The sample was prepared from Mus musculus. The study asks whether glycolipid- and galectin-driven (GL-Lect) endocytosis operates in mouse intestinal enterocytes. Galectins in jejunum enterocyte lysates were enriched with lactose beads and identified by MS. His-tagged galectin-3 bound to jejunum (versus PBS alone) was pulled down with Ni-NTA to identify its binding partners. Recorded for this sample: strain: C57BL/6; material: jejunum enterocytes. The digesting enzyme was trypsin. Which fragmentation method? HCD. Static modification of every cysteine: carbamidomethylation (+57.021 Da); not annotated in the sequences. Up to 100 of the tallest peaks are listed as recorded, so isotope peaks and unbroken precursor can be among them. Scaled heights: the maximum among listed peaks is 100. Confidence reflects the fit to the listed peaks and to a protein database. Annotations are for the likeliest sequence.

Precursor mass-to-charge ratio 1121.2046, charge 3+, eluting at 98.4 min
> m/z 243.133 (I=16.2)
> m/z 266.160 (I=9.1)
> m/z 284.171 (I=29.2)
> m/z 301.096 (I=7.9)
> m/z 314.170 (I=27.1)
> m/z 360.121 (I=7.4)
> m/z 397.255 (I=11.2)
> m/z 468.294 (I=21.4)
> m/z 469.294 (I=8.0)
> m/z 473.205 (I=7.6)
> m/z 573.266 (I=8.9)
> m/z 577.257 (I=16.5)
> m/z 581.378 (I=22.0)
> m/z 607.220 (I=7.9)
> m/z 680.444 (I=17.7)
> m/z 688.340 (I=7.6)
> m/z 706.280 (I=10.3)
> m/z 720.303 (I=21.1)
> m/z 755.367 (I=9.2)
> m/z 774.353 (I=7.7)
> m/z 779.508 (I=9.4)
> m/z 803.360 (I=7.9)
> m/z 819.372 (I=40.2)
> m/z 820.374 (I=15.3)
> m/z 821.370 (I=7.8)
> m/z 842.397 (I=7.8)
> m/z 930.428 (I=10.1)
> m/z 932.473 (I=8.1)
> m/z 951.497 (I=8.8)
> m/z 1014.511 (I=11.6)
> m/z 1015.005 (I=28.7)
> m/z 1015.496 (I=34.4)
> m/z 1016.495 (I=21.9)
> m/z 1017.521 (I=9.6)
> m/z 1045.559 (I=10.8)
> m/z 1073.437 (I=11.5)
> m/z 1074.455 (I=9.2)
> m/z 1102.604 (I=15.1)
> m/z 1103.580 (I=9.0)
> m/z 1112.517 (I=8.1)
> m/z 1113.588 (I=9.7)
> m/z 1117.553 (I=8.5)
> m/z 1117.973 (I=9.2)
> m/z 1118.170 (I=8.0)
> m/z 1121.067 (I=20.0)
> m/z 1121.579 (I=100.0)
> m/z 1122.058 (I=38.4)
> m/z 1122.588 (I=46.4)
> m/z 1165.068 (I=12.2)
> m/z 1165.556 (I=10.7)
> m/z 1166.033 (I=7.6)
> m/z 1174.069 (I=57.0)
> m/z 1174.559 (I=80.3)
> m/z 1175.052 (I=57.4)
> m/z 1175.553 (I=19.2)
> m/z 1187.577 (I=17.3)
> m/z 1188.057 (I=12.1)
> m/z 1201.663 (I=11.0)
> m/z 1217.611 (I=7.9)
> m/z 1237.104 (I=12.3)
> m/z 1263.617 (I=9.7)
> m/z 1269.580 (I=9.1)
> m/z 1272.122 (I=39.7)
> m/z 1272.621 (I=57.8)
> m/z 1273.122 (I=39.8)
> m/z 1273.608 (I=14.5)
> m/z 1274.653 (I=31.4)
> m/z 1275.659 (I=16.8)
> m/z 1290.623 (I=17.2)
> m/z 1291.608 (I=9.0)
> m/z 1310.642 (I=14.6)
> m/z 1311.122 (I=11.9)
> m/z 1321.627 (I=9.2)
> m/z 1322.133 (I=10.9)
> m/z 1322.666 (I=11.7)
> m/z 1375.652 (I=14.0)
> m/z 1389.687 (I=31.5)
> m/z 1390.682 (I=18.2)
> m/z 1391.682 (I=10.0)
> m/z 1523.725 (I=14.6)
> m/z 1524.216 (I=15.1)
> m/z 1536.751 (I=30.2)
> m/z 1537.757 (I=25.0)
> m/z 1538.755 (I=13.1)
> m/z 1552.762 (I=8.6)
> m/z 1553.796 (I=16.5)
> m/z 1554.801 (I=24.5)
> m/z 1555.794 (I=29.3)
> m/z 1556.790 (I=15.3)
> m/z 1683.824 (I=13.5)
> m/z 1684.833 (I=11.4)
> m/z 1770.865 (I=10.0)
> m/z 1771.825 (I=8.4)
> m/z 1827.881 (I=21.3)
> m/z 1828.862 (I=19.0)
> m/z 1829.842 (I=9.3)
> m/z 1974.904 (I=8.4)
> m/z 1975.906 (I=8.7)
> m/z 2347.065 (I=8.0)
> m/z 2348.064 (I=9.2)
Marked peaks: y23(2+) M+1 1272.621; y21(2+) 1174.069; b7 819.372; y23(2+) M+2 1273.122; y23(2+) 1272.122; y12 1389.687; y11 1274.653; y13 1536.751; y2 284.171; b3 314.170; y13 M+1 1537.757; y5 581.378; y4 468.294; y16 1827.881; b6 720.303; y12 M+1 1390.682; y6 680.444; y11 M+1 1275.659; int PSSTFG 577.257; b2 243.133; b7 M+1 820.374; y9 1102.604; y14 1683.824; y13 M+2 1538.755; y21-18(2+) 1165.068; y14 M+1 1684.833; y3 397.255; y24(2+) M+1 1322.133; y21-17(2+) 1165.556; y15 1770.865; y12 M+2 1391.682; y23-17(2+) 1263.617; y7 779.508; y24(2+) 1321.627; y21 M+1 2348.064; y2-18 266.160; b12-17 1269.580; b5 573.266; b9-64 951.497; y17 M+1 1975.906; y17 1974.904; y4 M+1 469.294; y21 2347.065; y10 1217.611; y14(2+) 842.397; b7 M+2 821.370
First choice: IEAMQM[Oxidation]VPVPSSTFGSFFDGDCYVVLAIHK
Confidence in the match: 98%
Molecular formula: C152H229N35O45S3; Theoretical neutral mass: 3360.5869 Da; Share of listed intensity explained: 47%; Protein's organism: Mus musculus; Measured neutral mass: 3360.592 Da